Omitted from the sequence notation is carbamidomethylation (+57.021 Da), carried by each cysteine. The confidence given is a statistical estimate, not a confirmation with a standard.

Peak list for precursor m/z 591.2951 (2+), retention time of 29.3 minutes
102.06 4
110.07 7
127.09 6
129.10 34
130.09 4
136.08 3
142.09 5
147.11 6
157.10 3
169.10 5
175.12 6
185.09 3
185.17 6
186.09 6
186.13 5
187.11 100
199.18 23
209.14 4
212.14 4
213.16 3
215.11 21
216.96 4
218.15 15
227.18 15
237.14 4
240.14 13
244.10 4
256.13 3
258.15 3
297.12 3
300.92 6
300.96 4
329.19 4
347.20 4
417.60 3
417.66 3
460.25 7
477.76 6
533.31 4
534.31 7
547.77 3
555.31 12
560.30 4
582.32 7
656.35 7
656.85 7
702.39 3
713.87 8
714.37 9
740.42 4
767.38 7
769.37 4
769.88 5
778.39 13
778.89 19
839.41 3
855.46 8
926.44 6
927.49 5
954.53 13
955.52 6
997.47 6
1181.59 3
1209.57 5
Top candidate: SPASFNSQTSR
Match probability: 50%
Close rivals: something unlisted [50%]
Marked peaks: 175.12 is y1; 839.41 is y7; 926.44 is y8; 997.47 is y9; 547.77 is y10 2+; 185.09 is b2; 256.13 is b3; 157.10 is a2

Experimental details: Proteolysis: trypsin. MS instrument: Q Exactive HF-X | fragmentation: HCD.